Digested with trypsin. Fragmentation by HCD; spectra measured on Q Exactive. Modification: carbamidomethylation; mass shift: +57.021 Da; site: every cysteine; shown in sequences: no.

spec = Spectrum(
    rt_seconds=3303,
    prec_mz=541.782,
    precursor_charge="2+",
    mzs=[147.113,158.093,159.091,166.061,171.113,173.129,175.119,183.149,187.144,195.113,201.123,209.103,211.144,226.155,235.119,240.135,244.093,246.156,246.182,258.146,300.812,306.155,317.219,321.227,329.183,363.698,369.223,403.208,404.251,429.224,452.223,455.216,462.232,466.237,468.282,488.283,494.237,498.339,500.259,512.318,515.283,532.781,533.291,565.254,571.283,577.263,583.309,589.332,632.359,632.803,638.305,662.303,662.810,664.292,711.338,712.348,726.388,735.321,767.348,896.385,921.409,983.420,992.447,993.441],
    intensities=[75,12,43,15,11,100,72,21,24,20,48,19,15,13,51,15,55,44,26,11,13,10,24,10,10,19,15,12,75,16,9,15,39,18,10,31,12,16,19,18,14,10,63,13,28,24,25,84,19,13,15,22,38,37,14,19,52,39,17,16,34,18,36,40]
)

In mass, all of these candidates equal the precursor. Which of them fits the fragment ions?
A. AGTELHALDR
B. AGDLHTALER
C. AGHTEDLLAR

The answer is B.

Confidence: 0.99
Peaks accounted for:
  175.119 y1
  488.283 y4
  589.332 y5
  726.388 y6
  363.698 y6++
  244.093 b3
  494.237 b5
  158.093 y1-NH3
  532.781 precursor-H2O++